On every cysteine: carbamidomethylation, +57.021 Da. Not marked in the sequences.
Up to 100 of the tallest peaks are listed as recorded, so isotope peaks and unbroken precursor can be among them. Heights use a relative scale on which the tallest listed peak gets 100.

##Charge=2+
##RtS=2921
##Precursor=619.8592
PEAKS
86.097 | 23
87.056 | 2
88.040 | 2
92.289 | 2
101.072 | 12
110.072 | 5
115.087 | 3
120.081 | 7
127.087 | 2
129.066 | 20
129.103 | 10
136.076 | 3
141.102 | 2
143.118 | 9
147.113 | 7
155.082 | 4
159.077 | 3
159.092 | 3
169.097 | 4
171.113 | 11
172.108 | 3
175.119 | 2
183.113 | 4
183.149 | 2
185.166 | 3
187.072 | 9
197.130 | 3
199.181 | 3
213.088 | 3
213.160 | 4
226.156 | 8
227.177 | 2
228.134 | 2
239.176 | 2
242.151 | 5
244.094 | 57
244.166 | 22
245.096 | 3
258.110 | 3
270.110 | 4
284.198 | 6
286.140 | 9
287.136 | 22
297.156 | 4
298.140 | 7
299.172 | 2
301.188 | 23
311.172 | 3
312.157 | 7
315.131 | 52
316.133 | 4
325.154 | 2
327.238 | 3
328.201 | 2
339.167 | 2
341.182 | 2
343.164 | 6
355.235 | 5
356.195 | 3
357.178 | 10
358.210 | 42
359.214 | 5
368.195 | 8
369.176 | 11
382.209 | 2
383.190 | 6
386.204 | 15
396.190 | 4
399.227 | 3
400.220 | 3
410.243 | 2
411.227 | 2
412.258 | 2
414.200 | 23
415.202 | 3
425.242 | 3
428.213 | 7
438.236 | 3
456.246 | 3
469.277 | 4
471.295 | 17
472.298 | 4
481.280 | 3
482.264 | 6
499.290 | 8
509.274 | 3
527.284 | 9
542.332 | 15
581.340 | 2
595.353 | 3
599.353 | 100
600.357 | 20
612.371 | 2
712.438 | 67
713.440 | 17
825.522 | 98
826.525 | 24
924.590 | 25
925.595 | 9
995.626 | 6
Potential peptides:
1. GADAVLLGAIGGPK: 99%
Formula: C55H95N15O17
Calculated monoisotopic mass: 1237.7030 Da
Intensity explained: 84%
Backbone bonds with an ion: 12 of 13
From protein: 3-isopropylmalate dehydrogenase (FUG_LOCUS103875, A0A2H3FI89)
Taxon: Gibberella zeae
Precursor neutral mass: 1237.704 Da
Ions assigned:
86.10 → imm. L/I
88.04 → imm. D
101.07 → a2
127.09 → internal GP-CO
129.07 → b2
129.10 → y1-H2O
143.12 → internal AV-CO
147.11 → y1
155.08 → internal GP
159.08 → internal AD-CO
171.11 → internal AV
185.17 → internal VL-CO
187.07 → internal AD
199.18 → internal LL-CO
213.16 → internal VL
226.16 → y2-H2O
227.18 → internal LL
228.13 → internal IGG
242.15 → internal LGA
244.09 → b3
244.17 → y2
245.10 → b3 isotope
258.11 → internal ADA
284.20 → internal AVL
286.14 → internal DAV
287.14 → a4
299.17 → internal GAIG
301.19 → y3
315.13 → b4
316.13 → b4 isotope
341.18 → y4-NH3
355.24 → internal LLGA
357.18 → internal ADAV
358.21 → y4
359.21 → y4 isotope
386.20 → a5
396.19 → b5-H2O
399.23 → internal DAVL
414.20 → b5
415.20 → b5 isotope
471.30 → y5
472.30 → y5 isotope
499.29 → a6
509.27 → b6-H2O
527.28 → b6
542.33 → y6
599.35 → y7
600.36 → y7 isotope
712.44 → y8
713.44 → y8 isotope
825.52 → y9
826.53 → y9 isotope
924.59 → y10
925.60 → y10 isotope
995.63 → y11

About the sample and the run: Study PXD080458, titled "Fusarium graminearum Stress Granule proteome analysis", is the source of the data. The biological source of the sample is Fusarium graminearum. Sample conditions: extract: stress granule-enriched fraction. The digesting enzyme was trypsin. Acquisition instrument: Q Exactive.